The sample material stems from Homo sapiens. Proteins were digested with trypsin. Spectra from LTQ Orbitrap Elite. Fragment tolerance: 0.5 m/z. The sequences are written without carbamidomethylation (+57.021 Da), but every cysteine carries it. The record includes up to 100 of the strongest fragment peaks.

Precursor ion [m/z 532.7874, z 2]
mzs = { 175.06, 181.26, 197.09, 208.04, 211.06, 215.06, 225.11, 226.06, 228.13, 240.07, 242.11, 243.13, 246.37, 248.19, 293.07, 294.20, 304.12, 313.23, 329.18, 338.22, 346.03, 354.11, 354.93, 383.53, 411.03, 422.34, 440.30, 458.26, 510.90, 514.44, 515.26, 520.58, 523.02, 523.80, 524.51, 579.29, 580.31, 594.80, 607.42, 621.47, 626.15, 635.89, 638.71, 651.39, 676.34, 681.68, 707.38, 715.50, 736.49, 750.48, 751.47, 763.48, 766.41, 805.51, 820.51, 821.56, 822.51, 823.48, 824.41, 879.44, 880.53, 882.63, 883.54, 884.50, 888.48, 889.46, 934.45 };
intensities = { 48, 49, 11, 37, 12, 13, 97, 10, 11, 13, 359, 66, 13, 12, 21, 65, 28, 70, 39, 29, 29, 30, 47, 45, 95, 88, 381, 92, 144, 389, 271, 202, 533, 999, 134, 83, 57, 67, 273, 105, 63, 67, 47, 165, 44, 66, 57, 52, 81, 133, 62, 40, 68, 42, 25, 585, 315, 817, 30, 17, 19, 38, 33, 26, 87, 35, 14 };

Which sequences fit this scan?
LQSEPESIR(+6) [98%]

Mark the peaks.
y1+ at 181.26; b2-NH3+ at 225.11; b2+ at 242.11; y2+ at 294.20; b3+ at 329.18; b4-H2O+ at 440.30; b4+ at 458.26; p-H2O++ at 523.80; y5+ at 607.42; y6+ at 736.49; y7-H2O+ at 805.51; y7+ at 823.48; y7+ iso1 at 824.41; b8+ at 884.50

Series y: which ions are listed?
y1, y2, y5, y6 and y7.

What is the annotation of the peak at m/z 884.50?
Assignment for m/z 884.50: b8+, i.e. the first 8 residues (LQSEPESI), charge 1+.

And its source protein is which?
Clathrin light chain A (CLTA, P09496), residues 103 to 111.

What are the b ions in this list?
b2, b3, b4 and b8.